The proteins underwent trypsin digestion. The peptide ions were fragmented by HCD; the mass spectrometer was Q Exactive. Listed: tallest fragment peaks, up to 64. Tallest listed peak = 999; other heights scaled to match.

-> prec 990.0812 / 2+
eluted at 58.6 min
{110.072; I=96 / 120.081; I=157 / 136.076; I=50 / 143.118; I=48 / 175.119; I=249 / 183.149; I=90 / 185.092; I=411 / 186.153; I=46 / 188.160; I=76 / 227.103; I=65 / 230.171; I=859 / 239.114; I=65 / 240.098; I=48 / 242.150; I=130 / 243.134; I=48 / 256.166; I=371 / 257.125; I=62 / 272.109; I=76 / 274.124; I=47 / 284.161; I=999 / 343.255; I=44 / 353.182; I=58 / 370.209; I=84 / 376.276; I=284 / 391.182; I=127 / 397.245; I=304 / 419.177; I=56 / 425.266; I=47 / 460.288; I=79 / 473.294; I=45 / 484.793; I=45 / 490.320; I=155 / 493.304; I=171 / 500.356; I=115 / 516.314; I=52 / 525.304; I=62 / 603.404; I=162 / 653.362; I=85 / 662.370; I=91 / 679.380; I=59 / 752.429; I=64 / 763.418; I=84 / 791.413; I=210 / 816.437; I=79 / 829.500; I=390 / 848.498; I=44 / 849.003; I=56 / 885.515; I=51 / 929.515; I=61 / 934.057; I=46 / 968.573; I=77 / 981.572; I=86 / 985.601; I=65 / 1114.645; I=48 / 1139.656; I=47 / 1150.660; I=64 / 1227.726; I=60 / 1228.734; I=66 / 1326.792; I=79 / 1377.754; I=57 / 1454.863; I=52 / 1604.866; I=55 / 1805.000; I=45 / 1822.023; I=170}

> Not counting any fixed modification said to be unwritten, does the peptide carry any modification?
Modified: yes (acetylation on the N-terminus and a TMT 6/10/11-plex tag on K15).

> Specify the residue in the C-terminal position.
K (lysine).

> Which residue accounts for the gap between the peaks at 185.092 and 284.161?
The separation is 99.069, consistent with valine (V) at residue mass 99.068.

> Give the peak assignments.
376.276 → y(1)
490.320 → y(2)
603.404 → y(3)
829.500 → y(5)
985.601 → y(6)
1114.645 → y(7)
1227.726 → y(8)
1326.792 → y(9)
1454.863 → y(10)
848.498 → y(12)++
185.092 → b(2)
284.161 → b(3)
397.245 → b(4)
525.304 → b(5)
653.362 → b(6)
752.429 → b(7)
1150.660 → b(10)
473.294 → y(2)-NH3
968.573 → y(6)-NH3
256.166 → a(3)
981.572 → p-NH3++
227.103 → internal PE
242.150 → internal LQ
243.134 → internal LE
257.125 → internal QQ
370.209 → internal LQQ
230.171 → cleaved tag
849.003 → y(12)++ iso1
1228.734 → y(8) iso1

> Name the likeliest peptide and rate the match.
(ac)-AAVLQQVLERPELNK(tmt) [99%]